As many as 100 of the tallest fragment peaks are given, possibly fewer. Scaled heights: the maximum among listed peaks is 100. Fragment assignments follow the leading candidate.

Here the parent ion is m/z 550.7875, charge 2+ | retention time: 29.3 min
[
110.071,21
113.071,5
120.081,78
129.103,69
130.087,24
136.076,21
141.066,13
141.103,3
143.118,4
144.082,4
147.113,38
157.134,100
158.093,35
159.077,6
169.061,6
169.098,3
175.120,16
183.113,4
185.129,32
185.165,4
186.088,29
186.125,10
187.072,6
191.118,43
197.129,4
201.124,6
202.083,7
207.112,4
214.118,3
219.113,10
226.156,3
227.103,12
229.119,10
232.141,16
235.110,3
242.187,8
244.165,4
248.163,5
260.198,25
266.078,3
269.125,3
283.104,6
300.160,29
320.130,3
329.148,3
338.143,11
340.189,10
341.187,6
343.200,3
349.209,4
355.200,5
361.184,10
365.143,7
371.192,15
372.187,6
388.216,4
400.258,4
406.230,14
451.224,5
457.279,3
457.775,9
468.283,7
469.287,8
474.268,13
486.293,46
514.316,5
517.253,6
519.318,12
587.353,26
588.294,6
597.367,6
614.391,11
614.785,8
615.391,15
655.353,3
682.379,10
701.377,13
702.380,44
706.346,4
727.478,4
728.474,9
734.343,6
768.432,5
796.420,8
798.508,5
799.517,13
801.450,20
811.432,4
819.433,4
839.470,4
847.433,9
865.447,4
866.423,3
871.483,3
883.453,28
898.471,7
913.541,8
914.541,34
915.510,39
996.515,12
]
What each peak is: 175.120 = y1 +R, 232.141 = y2 +G, 361.184 = y3 +E, 474.268 = y4 +I, 587.353 = y5 +L, 702.380 = y6 +D, 801.450 = y7 +V, 186.088 = b2 +NA, 898.471 = y8-NH3, 169.061 = b2-NH3, 283.104 = b3-NH3, 158.093 = a2
Rank 1: NANVDLIEGR, 99%
Modifications: none | Theoretical neutral mass: 1099.5622 Da | Precursor mass error: -1.6 ppm | Intensity explained: 17% | Bond coverage: 8 of 9 | Observed mass: 1099.560 Da | Stretches of unproven order: N1-A2
Likely co-fragmented peptide: ALDALKPELK (2+, m/z 549.33): 147.113 = y1, 185.129 = b2, 260.198 = y2, 371.192 = b4, 486.293 = y4, 614.391 = y5, 727.478 = y6, 798.508 = y7, 913.541 = y8

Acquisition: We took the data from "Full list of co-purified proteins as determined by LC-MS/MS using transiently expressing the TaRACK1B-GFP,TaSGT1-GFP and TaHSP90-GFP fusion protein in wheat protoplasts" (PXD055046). The sample was prepared from Triticum aestivum. Sample details: material: protoplasts; genotype: transient expression of TaSGT1-GFP; treatment: bait TaSGT1-GFP; time: 16 h after transfection; extract: immunoprecipitation eluate. The peptides result from digestion with trypsin. Which fragmentation method? HCD.